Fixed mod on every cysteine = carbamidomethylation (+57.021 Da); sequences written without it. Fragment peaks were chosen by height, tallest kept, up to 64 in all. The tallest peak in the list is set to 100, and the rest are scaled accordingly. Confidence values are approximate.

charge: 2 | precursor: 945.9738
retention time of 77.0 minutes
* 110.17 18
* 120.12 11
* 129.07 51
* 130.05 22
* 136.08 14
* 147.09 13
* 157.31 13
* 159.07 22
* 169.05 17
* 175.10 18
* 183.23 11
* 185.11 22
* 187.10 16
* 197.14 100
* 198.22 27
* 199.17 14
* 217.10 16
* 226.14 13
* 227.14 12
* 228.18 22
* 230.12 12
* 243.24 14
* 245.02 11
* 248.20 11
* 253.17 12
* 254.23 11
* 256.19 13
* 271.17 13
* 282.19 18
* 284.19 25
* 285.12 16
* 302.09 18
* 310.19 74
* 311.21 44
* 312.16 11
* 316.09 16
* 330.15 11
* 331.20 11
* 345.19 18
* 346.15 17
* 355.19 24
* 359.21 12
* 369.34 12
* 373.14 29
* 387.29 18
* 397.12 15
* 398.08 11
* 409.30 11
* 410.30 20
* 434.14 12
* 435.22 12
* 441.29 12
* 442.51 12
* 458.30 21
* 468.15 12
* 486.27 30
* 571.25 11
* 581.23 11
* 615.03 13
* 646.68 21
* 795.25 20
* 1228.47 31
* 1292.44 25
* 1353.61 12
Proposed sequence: IAMLGIPPSDM[Oxidation]SIDWTK - 90%
Theoretical neutral mass: 1889.9267 Da; Precursor mass error: +3.4 ppm; Explained intensity: 25%; Bonds covered: 7 of 16; Measured neutral mass: 1889.933 Da
Ion assignments: 129.07 y1-H2O; 147.09 y1; 157.31 a2; 159.07 W immonium; 185.11 b2; 230.12 y2-H2O; 248.20 y2; 316.09 b3; 434.14 y3; 458.30 a5; 468.15 b5-H2O; 486.27 b5; 571.25 a6; 581.23 b6-H2O; 646.68 y11++; 1292.44 y11

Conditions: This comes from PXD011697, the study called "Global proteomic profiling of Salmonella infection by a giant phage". Sampled organism(s): Salmonella phage SPN3US. Conditions of this sample: material: cells; medium: M9CA medium with glucose. Protein cleavage by trypsin. Recorded on Orbitrap Fusion Lumos. Fragment masses are of low resolution, good to about 0.5 m/z.